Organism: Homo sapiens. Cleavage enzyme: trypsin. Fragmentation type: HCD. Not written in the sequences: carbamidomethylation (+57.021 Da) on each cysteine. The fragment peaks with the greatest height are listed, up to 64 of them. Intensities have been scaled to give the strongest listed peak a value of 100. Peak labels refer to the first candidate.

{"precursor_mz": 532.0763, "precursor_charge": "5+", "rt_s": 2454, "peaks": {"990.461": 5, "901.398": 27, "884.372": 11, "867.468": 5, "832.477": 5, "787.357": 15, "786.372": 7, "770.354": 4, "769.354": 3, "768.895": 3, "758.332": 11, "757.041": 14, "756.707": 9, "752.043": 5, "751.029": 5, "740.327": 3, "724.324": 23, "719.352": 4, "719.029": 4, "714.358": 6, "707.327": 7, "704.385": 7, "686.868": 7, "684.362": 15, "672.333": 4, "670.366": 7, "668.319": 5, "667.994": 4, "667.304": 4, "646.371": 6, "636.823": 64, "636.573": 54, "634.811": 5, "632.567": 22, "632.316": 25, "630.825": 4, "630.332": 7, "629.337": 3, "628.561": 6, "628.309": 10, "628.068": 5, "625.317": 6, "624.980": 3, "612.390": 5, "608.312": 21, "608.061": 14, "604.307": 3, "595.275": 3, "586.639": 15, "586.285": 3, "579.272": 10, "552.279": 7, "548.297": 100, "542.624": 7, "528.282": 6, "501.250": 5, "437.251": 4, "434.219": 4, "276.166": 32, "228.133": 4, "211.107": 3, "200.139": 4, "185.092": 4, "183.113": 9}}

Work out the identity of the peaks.
276.17 → y2 +TR
579.27 → y5 +SSE
707.33 → y6 +Q
990.46 → y8 +PW
630.33 → y10²⁺ +LR
686.87 → y11²⁺ +I
548.30 → y13³⁺ +NR
586.64 → y14³⁺ +D
624.98 → y15³⁺ +D
667.99 → y16³⁺ +E
228.13 → b2 +LN
211.11 → b2-NH3
200.14 → a2
625.32 → y15³⁺ iso1

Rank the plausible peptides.
LNGTLREDDNRILRPWQSSETR, probability 99%

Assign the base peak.
You are looking at y13³⁺ at m/z 548.297, which corresponds to the last 13 residues (NRILRPWQSSETR), charge 3+.